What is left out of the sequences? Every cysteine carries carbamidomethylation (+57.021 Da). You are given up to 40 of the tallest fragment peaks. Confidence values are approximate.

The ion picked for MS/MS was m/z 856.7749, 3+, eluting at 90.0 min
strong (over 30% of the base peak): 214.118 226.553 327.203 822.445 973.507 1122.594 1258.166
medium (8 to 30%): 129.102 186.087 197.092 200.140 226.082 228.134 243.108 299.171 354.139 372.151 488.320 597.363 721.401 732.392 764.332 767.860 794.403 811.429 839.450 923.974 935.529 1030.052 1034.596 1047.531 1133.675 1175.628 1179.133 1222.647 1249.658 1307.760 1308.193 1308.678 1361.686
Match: RWEEYKLDDAEVVITAFGTVAR
Reliability: 90%
Lower-ranked matches: none in contention
PTMs: none
Chemical formula: C116H178N30O36
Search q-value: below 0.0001
Protein match: 2-oxoacid:ferredoxin oxidoreductase, alpha subunit (Ferpe_0349, H9UAE7)
Location: 240-261
Species: Fervidobacterium pennivorans
Observed mass: 2567.303 Da
Assigned peaks: y8 822.45 | y9 935.53 | y10 1034.60 | b12++ 767.86 | b5 764.33 | y7 721.40 | y11 1133.68

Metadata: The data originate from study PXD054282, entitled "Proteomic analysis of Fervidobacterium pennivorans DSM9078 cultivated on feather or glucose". Sample source (organism): Fervidobacterium pennivorans DSM 9078. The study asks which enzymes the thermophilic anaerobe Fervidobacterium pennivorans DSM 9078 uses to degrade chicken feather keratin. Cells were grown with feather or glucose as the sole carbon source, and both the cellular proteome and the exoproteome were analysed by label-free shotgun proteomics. Experimental condition: strain: DSM 9078; genome: CP003260. The proteins were cleaved with trypsin. Source instrument: Orbitrap Exploris 480.